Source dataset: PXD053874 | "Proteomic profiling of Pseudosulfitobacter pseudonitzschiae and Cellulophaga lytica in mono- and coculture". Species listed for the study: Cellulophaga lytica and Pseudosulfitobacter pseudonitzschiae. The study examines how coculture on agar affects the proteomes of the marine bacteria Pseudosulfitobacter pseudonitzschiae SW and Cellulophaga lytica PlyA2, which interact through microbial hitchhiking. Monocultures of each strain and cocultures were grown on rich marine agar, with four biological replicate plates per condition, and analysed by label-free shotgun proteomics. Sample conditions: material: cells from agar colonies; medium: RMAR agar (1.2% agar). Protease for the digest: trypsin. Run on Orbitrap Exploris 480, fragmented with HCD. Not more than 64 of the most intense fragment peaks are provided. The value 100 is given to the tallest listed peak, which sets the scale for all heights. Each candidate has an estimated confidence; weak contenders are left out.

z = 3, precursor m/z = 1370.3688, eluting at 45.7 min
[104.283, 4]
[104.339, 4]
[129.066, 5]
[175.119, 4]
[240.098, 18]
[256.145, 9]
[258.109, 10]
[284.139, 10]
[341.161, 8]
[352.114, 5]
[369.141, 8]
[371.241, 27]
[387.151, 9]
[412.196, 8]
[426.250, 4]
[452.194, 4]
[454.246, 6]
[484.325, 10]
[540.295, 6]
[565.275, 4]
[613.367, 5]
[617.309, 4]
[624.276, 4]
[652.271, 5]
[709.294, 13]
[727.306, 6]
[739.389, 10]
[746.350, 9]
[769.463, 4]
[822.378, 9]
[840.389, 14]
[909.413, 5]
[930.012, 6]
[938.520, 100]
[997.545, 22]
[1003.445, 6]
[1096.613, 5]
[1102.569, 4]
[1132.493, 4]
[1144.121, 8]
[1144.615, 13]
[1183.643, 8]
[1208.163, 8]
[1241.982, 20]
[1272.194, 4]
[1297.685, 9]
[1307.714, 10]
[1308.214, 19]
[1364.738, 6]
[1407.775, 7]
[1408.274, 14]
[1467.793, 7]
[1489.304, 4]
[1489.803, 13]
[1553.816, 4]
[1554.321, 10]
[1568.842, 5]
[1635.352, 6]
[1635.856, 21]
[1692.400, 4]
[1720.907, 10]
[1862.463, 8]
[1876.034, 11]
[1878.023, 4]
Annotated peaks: {"175.119": "y1", "371.241": "y3", "484.325": "y4", "613.367": "y5", "769.463": "y7", "997.545": "y10", "1096.613": "y11", "1183.643": "y12", "1297.685": "y13", "1467.793": "y15", "1568.842": "y16", "1876.034": "y19", "938.520": "y19^2", "1144.121": "y22^2", "1208.163": "y23^2", "1272.194": "y24^2", "1307.714": "y25^2", "1407.775": "y27^2", "1489.304": "y28^2", "1553.816": "y29^2", "1635.352": "y30^2", "258.109": "b2", "387.151": "b3", "727.306": "b6", "840.389": "b7", "1003.445": "b8", "1132.493": "b9", "540.295": "y11-NH3^2", "930.012": "y19-NH3^2", "240.098": "b2-H2O", "369.141": "b3-H2O", "652.271": "b5-H2O", "709.294": "b6-H2O", "822.378": "b7-H2O", "256.145": "int. PW-CO", "284.139": "int. PW", "341.161": "int. PWG", "412.196": "int. PWQ", "454.246": "int. PWGL", "617.309": "int. PWGLY", "746.350": "int. PWGLYE", "1144.615": "y22^2+i", "1308.214": "y25^2+i", "1408.274": "y27^2+i", "1489.803": "y28^2+i", "1554.321": "y29^2+i", "1635.856": "y30^2+i"}
Interpretation: EQEPWGLYEYSIAQKPWQPPLTGLNSVGGNGVEIPVR (very strong)
Precursor mass error: +3.7 ppm; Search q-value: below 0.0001; Source protein: TonB-dependent receptor plug (Celly_2491, F0RI27); Species: Cellulophaga lytica; Measured neutral mass: 4108.085 Da